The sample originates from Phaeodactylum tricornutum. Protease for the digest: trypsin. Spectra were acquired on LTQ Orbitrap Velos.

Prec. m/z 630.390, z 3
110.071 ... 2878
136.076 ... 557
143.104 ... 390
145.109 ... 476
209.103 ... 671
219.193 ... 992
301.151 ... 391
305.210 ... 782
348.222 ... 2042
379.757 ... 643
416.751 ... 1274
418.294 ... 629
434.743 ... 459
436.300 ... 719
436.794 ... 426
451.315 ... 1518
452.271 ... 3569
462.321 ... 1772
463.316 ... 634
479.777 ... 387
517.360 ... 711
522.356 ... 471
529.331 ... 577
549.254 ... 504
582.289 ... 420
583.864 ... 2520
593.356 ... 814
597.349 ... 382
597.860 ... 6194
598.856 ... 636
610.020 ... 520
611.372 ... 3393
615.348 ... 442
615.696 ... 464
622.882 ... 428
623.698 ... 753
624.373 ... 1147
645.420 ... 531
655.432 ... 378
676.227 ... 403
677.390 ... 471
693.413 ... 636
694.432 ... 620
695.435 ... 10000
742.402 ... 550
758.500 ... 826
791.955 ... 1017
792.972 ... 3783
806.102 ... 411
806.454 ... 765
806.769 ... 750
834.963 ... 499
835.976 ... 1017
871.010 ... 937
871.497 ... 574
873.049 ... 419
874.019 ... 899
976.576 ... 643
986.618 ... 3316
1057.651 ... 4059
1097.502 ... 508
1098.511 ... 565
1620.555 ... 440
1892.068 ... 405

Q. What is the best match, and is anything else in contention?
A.
  (itraq8)-GAIVLIDAHPFK(itraq8) | 0.98

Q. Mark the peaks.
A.
451.32,y1
695.44,y3
348.22,y3²⁺
416.75,y4²⁺
452.27,y5²⁺
645.42,b4
758.50,b5
986.62,b7
1057.65,b8
597.86,b9²⁺
624.37,parent-H2O³⁺
209.10,int. AH
110.07,immonium H
305.21,whole tag